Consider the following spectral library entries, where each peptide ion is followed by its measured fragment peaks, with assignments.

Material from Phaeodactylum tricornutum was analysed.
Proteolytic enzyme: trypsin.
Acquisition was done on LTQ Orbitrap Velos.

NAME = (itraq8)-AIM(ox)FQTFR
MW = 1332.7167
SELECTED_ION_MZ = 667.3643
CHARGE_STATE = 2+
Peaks
965.521 100
376.247 74 [b1]
175.119 46 [y1]
477.246 34
635.362 31 [p-CH4SO²⁺]
201.184 31
894.485 31 [y7-CH4SO]
781.398 31 [y6-CH4SO]
489.331 24 [b2]
461.335 22 [a2]
1127.621 19
698.362 19 [y5]
1051.537 17
219.194 15
305.160 15 [y2-NH3]
1125.628 14
322.187 14 [y2]
572.367 13 [b3-CH4SO]
696.347 13
203.183 13
406.207 12 [y3-NH3]
305.209 12
1129.634 12
1123.616 12
359.173 12
1126.617 11
158.092 10 [y1-NH3]
161.110 10
681.334 10 [y5-NH3]
147.109 9
1121.607 9
304.226 9
452.278 9
665.424 9
423.236 8 [y3]
904.458 8
276.133 8
205.190 8
145.107 7
348.253 7 [a1]
//
How sure: 99%

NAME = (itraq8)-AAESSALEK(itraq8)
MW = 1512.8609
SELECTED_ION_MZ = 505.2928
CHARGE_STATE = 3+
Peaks
580.357 100 [y2]
451.315 84 [y1]
821.427 69 [b6]
732.380 52 [b5-H2O]
447.284 41 [b2]
576.327 37 [b3]
693.441 36 [y3]
357.688 33
376.247 32 [b1]
750.389 31 [b5]
803.415 28 [b6-H2O]
158.081 28
162.114 27
161.110 25
562.347 24 [y2-H2O]
219.194 24
163.098 22
288.667 22
102.055 20 [imm E]
162.095 18
663.359 18 [b4]
157.097 17
201.184 17
305.210 17 [intact tag]
159.104 14
645.347 13 [b4-H2O]
366.693 13
160.088 12
793.432 12 [a6]
223.201 12
136.076 11
215.139 11
764.479 10 [y4]
323.177 10
141.094 9
157.133 9
205.190 9
402.213 8
646.375 8
934.508 8 [b7]
//
How sure: 99%